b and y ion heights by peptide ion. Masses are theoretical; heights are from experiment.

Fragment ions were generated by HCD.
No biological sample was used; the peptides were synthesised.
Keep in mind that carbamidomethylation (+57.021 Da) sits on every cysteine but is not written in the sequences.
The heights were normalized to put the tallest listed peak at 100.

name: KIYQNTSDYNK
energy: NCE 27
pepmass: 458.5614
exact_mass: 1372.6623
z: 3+
mzs: [626.278,539.246,424.219,147.113,261.156,533.308,647.351,727.326,405.250,374.703,242.186,748.399,324.179,313.643,267.158,841.369,364.167,485.217,270.127]
intensities: [100,54,40,27,24,24,18,14,13,12,11,6,5,4,4,3,3,3,2]
label: ["y5","y4","y3","y1","y2","b4","b5","y6","b3","b6(2+)","b2","b6","b5(2+)","y5(2+)","b4(2+)","y7","y6(2+)","y8(2+)","y4(2+)"]

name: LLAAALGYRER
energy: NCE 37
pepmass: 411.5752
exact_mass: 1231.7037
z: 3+
mzs: [503.775,175.119,468.257,432.738,227.175,680.347,560.317,397.219,304.162,793.432,864.469,340.677,935.506,623.326,460.263,312.167,298.213,230.635]
intensities: [100,79,42,26,23,22,18,16,15,10,7,6,4,3,2,2,1,1]
label: ["y9(2+)","y1","y8(2+)","y7(2+)","b2","y5","y10(2+)","y6(2+)","y2","y6","y7","y5(2+)","y8","y4","y3","y4(2+)","b3","y3(2+)"]

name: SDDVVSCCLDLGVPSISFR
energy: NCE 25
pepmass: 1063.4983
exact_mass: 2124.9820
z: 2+
mzs: [706.388,862.478,1610.766,417.162,1420.608,409.219,1090.589,1523.734,1203.673,1264.518,516.230,975.562,318.093,1151.434,1321.540,1363.704,805.457,175.119,1709.835]
intensities: [100,27,24,23,19,19,13,13,11,10,10,9,6,5,4,4,4,4,4]
label: ["y6","y8","y14","b4","b13","y3","y10","y13","y11","b11","b5","y9","b3","b10","b12","y12","y7","y1","y15"]

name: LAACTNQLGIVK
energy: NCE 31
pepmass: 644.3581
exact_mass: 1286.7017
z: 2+
mzs: [185.128,147.113,872.520,1103.588,1032.551,516.779,246.181,416.287,552.298,1174.625,256.166,529.371,657.429,359.265]
intensities: [100,61,53,47,39,28,28,27,18,18,16,13,8,5]
label: ["b2","y1","y8","y10","y9","y9(2+)","y2","y4","y10(2+)","y11","b3","y5","y6","y3"]

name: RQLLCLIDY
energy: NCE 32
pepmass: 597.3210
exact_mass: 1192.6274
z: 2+
mzs: [784.450,897.534,297.108,671.366,182.081,1012.561,511.335,336.187,398.251,256.171,392.729,410.192,285.167,683.307,523.276,449.271]
intensities: [100,69,65,62,41,38,35,18,8,5,4,3,2,1,1,1]
label: ["b6","b7","y2","b5","y1","b8","b4","b5(2+)","b3","b4(2+)","b6(2+)","y3","b2","y5","y4","b7(2+)"]

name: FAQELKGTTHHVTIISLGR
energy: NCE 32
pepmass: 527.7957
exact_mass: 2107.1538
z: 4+
mzs: [432.257,759.472,545.341,654.369,725.875,858.541,696.391,219.113,625.817,675.352,658.425,175.119,782.418,345.224,881.502,232.140,995.600,557.288,816.981]
intensities: [100,89,51,44,35,33,29,29,25,25,21,20,18,14,14,13,13,9,8]
label: ["y4","y7","y5","y18(3+)","b13(2+)","y8","y13(2+)","b2","b11(2+)","b12(2+)","y6","y1","b14(2+)","y3","y16(2+)","y2","y9","b10(2+)","y15(2+)"]

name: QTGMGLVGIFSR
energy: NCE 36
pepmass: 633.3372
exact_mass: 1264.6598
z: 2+
mzs: [848.499,579.325,678.393,1036.561,409.219,791.477,230.114,979.539,175.119,1137.609,522.303,287.135,262.151,475.197]
intensities: [100,97,85,84,25,23,20,19,17,17,10,9,8,1]
label: ["y8","y5","y6","y10","y3","y7","b2","y9","y1","y11","y4","b3","y2","b5"]

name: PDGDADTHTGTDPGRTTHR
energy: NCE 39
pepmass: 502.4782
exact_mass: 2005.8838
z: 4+
mzs: [412.728,413.226,599.800,175.119,549.276,668.329,213.087,824.449,571.199,514.273,385.135,718.853,312.178,592.229,405.157]
intensities: [100,43,10,10,5,5,4,4,3,3,2,2,2,2,1]
label: ["y7(2+)","y3","y11(2+)","y1","y10(2+)","y12(2+)","b2","y7","b6","y4","b4","y13(2+)","y2","b12(2+)","b8(2+)"]

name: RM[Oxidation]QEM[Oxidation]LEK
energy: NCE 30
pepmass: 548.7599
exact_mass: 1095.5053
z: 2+
mzs: [147.113,950.407,276.155,821.364,561.245,708.280,354.644,536.275,793.376,389.239]
intensities: [100,30,29,18,17,14,12,11,9,8]
label: ["y1","b7","y2","b6","b4","b5","b5(2+)","y4","y6","y3"]